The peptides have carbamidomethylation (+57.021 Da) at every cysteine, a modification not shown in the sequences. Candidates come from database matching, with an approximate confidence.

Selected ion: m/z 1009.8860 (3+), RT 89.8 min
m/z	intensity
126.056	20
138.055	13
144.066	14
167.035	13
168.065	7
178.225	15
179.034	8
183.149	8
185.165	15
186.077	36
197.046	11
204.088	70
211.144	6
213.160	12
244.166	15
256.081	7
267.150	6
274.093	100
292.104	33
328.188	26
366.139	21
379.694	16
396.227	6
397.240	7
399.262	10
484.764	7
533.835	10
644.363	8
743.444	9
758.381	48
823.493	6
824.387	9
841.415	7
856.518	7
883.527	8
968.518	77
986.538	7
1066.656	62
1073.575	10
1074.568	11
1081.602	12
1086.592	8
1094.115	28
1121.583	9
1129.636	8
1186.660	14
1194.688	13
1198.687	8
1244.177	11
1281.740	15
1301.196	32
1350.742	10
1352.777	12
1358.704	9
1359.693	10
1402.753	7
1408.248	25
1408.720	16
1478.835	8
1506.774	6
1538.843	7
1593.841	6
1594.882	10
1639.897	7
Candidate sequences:
  VLDVNDNAPSIHITWASQPLLVSEALPK: very likely
Modified residues: none
Chemical formula: C137H219N35O42
Precursor error: +9.4 ppm
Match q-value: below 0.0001
Measured neutral mass: 3026.636 Da
Order taken from the database: V1-L2, P9-I13, P19-L20, S23-L26, P27-K28
What each peak is: 185.165 (a2), 213.160 (b2), 244.166 (y2), 328.188 (b3), 533.835 (y10++), 644.363 (y6), 743.444 (y7), 824.387 (b8-NH3), 841.415 (b8), 856.518 (y8), 1066.656 (y10), 1094.115 (y20++), 1129.636 (y21++), 1186.660 (y22++), 1194.688 (y11), 1244.177 (y23++), 1281.740 (y12), 1301.196 (y24++), 1350.742 (y25++), 1352.777 (y13), 1408.248 (y26++), 1538.843 (y14), 1639.897 (y15)

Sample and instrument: For digestion, trypsin was used. Note that the data were acquired on Orbitrap Fusion Lumos with HCD fragmentation.